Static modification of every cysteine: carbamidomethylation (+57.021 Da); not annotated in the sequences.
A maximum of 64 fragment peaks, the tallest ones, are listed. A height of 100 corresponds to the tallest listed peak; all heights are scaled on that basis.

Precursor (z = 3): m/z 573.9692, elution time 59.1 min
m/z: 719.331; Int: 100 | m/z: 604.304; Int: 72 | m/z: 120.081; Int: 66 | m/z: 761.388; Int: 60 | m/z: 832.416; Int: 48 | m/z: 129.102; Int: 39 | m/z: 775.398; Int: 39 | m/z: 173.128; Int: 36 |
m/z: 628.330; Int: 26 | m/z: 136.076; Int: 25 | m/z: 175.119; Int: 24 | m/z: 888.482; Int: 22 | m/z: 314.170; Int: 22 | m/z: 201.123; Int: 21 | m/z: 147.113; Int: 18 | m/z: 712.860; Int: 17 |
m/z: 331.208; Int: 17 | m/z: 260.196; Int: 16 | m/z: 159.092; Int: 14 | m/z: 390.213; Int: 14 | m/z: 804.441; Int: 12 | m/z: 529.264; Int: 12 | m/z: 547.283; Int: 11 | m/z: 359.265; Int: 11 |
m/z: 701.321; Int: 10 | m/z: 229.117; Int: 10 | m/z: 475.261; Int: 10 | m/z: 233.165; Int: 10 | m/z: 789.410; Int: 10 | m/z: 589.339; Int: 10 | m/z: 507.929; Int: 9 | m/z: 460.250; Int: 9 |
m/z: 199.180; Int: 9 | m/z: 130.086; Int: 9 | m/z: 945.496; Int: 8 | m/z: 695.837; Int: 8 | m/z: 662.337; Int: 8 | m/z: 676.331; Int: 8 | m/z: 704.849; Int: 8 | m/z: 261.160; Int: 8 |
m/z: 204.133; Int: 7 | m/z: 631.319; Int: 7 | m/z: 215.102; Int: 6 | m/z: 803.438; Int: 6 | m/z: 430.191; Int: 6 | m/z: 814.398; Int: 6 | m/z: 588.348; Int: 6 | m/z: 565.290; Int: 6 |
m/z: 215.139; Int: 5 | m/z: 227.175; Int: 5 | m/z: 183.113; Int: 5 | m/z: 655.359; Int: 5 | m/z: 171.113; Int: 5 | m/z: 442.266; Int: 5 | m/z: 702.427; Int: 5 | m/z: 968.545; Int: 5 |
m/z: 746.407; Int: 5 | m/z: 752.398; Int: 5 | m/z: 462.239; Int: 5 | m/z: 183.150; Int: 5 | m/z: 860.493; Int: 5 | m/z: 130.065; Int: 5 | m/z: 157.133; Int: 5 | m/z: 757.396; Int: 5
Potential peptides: {"GEKDVVFLLDGSEGVR": 0.99}
Modified residues: none; Precursor error: +1.1 ppm; Cleavages seen: 11 of 15; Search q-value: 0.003; Protein match: Collagen alpha-3(VI) chain (COL6A3, P12111); Residues whose order the peaks leave open: G1-D4, G14-V15
Marked peaks: 175.119 (y1+) | 331.208 (y3+) | 460.250 (y4+) | 547.283 (y5+) | 604.304 (y6+) | 719.331 (y7+) | 832.416 (y8+) | 945.496 (y9+) | 430.191 (b4+) | 529.264 (b5+) | 628.330 (b6+) | 775.398 (b7+) | 888.482 (b8+) | 701.321 (y7-H2O+) | 814.398 (y8-H2O+) | 860.493 (a8+) | 199.180 (LL-CO internal) | 201.123 (LD-CO internal) | 215.102 (DV internal) | 227.175 (LL internal) | 229.117 (LD internal) | 233.165 (FL-CO internal) | 261.160 (FL internal) | 314.170 (DVV internal) | 442.266 (KDVV internal) | 120.081 (imm F)

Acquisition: The sample was obtained from Homo sapiens. Sample conditions: material: healthy skin; clinical group: healthy volunteer. The enzyme used for digestion was trypsin. Instrument: Q Exactive; fragmentation: HCD.